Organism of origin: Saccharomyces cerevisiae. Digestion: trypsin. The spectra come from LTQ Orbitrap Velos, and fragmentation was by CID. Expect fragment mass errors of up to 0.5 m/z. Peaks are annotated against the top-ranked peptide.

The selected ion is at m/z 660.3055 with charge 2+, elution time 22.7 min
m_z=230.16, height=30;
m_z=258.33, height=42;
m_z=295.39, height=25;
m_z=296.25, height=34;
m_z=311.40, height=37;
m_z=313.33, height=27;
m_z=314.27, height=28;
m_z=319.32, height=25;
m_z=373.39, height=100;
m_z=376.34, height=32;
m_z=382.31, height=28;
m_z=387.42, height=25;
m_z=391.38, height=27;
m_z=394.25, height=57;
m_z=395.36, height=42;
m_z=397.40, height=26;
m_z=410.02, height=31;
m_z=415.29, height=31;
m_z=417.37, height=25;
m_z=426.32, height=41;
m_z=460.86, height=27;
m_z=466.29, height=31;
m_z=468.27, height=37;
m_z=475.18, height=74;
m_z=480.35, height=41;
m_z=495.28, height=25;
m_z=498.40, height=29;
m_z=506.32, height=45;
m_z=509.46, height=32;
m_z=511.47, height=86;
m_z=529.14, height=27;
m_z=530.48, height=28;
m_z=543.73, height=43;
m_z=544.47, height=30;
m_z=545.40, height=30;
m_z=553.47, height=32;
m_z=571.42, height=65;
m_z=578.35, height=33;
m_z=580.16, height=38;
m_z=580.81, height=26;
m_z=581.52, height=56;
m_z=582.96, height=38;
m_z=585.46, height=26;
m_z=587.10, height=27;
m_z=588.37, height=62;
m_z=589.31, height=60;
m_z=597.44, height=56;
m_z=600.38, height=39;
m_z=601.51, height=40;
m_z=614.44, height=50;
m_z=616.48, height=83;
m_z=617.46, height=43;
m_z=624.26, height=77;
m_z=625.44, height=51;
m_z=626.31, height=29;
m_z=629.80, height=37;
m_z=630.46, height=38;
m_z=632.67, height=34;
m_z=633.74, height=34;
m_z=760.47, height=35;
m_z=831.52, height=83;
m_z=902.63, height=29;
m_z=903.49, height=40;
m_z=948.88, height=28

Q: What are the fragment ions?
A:
m/z 397.40: y3 +DEK[Label:13C(6)]
m/z 468.27: y4 +A
m/z 760.47: y6 +EY
m/z 831.52: y7 +A
m/z 902.63: y8 +A
m/z 495.28: y9++ +S
m/z 230.16: b3 +AAS
m/z 313.33: b4-H2O

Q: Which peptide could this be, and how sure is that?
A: AASTSAAEYADEK[Label:13C(6)] - confident, 99%